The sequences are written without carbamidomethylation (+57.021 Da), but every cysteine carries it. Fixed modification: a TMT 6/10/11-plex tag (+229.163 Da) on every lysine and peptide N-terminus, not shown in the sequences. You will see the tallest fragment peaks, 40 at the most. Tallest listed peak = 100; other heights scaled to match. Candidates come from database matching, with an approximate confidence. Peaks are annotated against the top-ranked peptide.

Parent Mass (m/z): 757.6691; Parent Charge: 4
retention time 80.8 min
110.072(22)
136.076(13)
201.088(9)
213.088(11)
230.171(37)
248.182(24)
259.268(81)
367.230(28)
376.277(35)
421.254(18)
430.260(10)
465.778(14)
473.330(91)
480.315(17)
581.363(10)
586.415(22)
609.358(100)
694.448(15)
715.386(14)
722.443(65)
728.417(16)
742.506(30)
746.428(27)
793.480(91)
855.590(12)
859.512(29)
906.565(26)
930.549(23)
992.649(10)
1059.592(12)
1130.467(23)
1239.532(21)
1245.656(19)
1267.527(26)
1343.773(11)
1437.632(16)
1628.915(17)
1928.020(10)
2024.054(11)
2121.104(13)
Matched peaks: H immonium (110.07) | Y immonium (136.08) | int. PD (213.09) | intact tag (230.17) | b1 (367.23) | y1 (376.28) | y2 (473.33) | b2 (480.32) | a3 (581.36) | y3 (586.42) | b3 (609.36) | a4 (694.45) | b4 (722.44) | y5 (742.51) | b5 (793.48) | y6 (855.59) | b6 (906.57) | y7 (992.65) | y15 (1928.02)
Best hit: HIEIALPPDVEYQEGDHLGVLPK
Confidence in the match: 99%
Elemental formula: C133[13C]8H221N31[15N]2O40 | Error: -0.3 ppm | Backbone bonds with an ion: 13 of 22 | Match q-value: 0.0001 | Protein match: Bifunctional cytochrome P450/NADPH--P450 reductase 1 (cypD, O08394) | Order not fixed by the main ion series: D9-D16, G19-V20

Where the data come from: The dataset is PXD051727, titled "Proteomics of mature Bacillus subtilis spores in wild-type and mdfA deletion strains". This sample is of Bacillus subtilis PY79 origin. The study asks how metabolic differentiation during sporulation, which depends on the mdfA (yjbA) gene, affects the proteome of mature Bacillus subtilis spores. Wild-type and mdfA deletion spores were labelled with two TMT10plex tags (129C and 130N), combined, and split into eight high-pH reversed-phase fractions. Digested with trypsin. Instrument used: Orbitrap Fusion.